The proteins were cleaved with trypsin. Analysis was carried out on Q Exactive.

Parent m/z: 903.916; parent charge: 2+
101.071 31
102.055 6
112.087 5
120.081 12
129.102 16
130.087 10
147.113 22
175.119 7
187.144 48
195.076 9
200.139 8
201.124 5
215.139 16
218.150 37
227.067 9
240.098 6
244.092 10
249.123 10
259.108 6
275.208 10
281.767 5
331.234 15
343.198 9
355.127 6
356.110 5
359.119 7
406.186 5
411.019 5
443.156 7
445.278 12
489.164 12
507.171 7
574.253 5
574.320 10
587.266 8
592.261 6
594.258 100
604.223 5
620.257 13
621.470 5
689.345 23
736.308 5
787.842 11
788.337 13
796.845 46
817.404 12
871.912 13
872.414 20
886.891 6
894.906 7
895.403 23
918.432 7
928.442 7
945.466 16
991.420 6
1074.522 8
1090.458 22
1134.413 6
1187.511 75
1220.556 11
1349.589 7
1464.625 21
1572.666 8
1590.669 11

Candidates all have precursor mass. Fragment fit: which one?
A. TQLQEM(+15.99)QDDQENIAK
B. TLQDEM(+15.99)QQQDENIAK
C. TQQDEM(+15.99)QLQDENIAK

B

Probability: 99%
Matched peaks: 101.071 is imm(Q); 102.055 is imm(E); 129.102 is y1-H2O; 130.087 is y1-NH3; 147.113 is y1; 187.144 is a2; 200.139 is y2-H2O; 201.124 is y2-NH3; 215.139 is b2; 218.150 is y2; 244.092 is QD internal; 331.234 is y3; 343.198 is b3; 359.119 is DEN internal; 445.278 is y4; 574.320 is y5; 587.266 is b5; 689.345 is y6; 787.842 is y13-H2O++; 788.337 is y13-NH3++; 796.845 is y13++; 817.404 is y7; 871.912 is prec-CH4SO++; 872.414 is prec-CH4SO++ M+1; 894.906 is prec-H2O++; 895.403 is prec-NH3++; 928.442 is y8-NH3; 945.466 is y8; 1220.556 is y10; 1349.589 is y11; 1464.625 is y12